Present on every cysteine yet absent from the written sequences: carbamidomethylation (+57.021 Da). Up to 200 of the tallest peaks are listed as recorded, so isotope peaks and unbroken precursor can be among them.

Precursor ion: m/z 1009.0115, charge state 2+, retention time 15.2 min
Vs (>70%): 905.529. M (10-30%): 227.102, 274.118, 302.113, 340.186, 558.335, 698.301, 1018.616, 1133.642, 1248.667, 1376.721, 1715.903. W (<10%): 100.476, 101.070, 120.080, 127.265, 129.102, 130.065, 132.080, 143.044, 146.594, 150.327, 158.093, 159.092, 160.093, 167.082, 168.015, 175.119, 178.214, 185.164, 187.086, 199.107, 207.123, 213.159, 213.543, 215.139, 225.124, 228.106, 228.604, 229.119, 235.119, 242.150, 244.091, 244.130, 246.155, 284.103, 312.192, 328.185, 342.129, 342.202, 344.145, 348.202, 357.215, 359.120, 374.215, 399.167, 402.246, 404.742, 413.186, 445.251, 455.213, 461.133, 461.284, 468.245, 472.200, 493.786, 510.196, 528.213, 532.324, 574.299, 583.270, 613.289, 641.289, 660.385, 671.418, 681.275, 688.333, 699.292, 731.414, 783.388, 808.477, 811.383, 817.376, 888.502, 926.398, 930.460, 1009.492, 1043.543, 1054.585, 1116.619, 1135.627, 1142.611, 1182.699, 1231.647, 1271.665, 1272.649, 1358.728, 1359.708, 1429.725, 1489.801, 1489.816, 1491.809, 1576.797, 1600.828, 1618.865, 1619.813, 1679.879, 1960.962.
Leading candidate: DWPELQDDIPHILAQAR - high, 99%
PTMs: none | Monoisotopic mass: 2016.0065 Da | Observed mass: 2016.008 Da | Order not shown by the fragments: D1-W2
Matched peaks: 101.070: imm. Q; 158.093: y1-NH3; 159.092: imm. W; 160.093: imm. W M+1; 175.119: y1; 199.107: internal PE-CO; 207.123: internal PH-CO; 227.102: internal PE; 228.106: internal PE M+1; 229.119: internal DI; 235.119: internal PH; 242.150: internal LQ; 244.091: internal QD; 246.155: y2; 274.118: a2; 284.103: b2-H2O; 302.113: b2; 340.186: internal PEL; 344.145: internal DDI; 348.202: internal IPH; 359.120: internal QDD; 374.215: y3; 399.167: b3; 445.251: y4; 461.284: internal IPHI; 468.245: internal PELQ; 472.200: internal LQDD; 510.196: b4-H2O; 528.213: b4; 532.324: internal PHILA; 558.335: y5; 583.270: internal PELQD; 641.289: b5; 660.385: internal PHILAQ; 671.418: y6; 698.301: internal PELQDD; 808.477: y7; 888.502: y8-NH3; 905.529: y8; 1018.616: y9; 1116.619: y10-NH3; 1133.642: y10; 1231.647: y11-NH3; 1248.667: y11; 1359.708: y12-NH3; 1376.721: y12; 1489.816: y13; 1600.828: y14-H2O; 1618.865: y14; 1715.903: y15

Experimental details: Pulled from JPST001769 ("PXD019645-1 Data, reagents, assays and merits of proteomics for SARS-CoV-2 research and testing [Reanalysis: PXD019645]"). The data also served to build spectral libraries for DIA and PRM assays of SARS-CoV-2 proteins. The peptides result from digestion with trypsin. Data acquired on Orbitrap Fusion Lumos.